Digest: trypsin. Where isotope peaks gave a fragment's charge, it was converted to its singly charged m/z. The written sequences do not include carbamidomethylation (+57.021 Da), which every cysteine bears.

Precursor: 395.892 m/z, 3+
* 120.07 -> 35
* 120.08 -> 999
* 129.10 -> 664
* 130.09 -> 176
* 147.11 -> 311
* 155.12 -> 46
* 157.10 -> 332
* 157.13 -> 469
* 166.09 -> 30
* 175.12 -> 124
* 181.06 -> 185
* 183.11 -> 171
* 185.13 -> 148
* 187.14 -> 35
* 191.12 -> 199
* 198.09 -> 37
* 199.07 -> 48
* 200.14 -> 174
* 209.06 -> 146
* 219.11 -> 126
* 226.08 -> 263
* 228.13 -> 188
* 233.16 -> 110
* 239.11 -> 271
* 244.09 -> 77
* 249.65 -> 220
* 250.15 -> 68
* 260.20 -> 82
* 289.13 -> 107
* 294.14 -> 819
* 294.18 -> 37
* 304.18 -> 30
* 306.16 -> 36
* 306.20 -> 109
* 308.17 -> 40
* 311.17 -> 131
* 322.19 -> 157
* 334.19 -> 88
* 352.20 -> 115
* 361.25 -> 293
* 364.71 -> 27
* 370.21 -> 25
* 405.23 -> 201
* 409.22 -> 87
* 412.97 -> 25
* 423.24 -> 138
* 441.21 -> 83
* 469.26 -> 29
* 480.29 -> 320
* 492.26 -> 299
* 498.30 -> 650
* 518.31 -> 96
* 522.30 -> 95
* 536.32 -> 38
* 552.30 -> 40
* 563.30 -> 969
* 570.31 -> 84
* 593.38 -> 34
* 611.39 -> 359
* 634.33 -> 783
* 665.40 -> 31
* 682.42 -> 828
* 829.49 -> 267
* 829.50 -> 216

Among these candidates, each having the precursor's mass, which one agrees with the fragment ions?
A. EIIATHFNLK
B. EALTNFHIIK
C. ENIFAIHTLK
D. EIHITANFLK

C; ENIFAIHTLK.

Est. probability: 99%
Annotation: 147.11 = y1, 260.20 = y2, 361.25 = y3, 498.30 = y4, 249.65 = y4^2+, 611.39 = y5, 306.20 = y5^2+, 682.42 = y6, 829.50 = y7, 244.09 = b2, 129.10 = y1-H2O, 130.09 = y1-NH3, 480.29 = y4-H2O, 593.38 = y5-H2O, 665.40 = y6-NH3, 226.08 = b2-H2O, 322.19 = internal-AIH, 334.19 = internal-IHT-H2O, 352.20 = internal-IHT, 423.24 = internal-AIHT, 469.26 = internal-FAIH, 120.08 = imm. F